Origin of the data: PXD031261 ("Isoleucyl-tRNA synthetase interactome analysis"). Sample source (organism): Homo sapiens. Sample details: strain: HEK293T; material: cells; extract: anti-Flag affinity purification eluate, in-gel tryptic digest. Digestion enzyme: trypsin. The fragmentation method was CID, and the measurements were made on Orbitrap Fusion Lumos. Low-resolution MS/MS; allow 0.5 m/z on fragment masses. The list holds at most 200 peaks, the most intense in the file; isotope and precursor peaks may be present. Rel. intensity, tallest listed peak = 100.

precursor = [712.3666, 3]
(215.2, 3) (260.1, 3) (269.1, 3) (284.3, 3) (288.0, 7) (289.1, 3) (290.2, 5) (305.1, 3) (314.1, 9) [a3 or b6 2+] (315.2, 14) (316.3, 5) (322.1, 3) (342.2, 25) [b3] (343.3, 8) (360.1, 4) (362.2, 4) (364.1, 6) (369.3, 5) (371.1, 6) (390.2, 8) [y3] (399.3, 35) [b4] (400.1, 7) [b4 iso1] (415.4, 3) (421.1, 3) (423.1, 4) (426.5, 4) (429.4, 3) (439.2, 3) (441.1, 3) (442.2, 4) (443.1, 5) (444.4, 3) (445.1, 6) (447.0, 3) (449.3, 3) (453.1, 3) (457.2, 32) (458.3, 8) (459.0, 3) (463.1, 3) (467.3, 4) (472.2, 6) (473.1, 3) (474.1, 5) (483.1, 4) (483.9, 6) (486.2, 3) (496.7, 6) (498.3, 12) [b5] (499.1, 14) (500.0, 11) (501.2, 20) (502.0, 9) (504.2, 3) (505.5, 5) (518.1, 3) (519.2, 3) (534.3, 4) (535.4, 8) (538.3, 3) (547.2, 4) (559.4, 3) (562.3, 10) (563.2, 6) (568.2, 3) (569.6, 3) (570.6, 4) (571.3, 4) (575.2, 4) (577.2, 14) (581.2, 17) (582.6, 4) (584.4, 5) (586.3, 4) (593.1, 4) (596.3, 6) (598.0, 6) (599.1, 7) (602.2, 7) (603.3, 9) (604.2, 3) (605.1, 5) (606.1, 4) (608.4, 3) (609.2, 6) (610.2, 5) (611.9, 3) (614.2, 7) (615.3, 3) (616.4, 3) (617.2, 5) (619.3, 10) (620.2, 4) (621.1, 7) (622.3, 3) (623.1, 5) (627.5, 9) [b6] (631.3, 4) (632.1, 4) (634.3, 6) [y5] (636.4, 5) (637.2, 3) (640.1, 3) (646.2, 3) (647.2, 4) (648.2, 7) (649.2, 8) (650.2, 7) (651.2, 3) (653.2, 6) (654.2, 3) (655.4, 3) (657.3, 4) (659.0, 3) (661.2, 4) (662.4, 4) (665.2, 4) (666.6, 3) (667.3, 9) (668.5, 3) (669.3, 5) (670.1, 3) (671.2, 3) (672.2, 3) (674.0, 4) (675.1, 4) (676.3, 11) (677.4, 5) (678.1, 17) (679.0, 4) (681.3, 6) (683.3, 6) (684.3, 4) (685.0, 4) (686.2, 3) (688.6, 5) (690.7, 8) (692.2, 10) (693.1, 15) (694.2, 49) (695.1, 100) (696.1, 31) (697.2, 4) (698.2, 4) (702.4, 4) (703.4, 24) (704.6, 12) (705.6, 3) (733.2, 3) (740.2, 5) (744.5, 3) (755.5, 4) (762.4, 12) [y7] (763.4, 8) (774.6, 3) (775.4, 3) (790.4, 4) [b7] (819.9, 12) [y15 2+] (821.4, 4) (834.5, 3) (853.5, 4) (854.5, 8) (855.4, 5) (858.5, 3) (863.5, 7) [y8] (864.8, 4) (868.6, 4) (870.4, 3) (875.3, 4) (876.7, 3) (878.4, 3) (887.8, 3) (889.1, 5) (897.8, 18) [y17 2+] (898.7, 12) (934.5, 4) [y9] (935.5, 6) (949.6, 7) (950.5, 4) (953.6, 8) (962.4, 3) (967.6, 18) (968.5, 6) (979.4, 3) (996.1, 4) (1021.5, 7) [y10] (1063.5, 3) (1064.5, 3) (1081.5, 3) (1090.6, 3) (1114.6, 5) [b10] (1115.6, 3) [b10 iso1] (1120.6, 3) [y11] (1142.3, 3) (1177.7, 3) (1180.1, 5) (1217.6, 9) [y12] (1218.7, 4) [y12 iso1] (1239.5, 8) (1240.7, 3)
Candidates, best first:
1. (+27.99)-SLIGVEYKPVSATGAEDKDK, strong
Mods: formylation on the N-terminus
Elemental formula: C93H151N23O34
Theoretical neutral mass: 2134.0794 Da
Mass error: -0.7 ppm
Explained intensity: 15%
Taxon: Homo sapiens
Precursor neutral mass: 2134.078 Da
Order taken from the database: S1-I3, G14-A15, E16-D17, K18-K20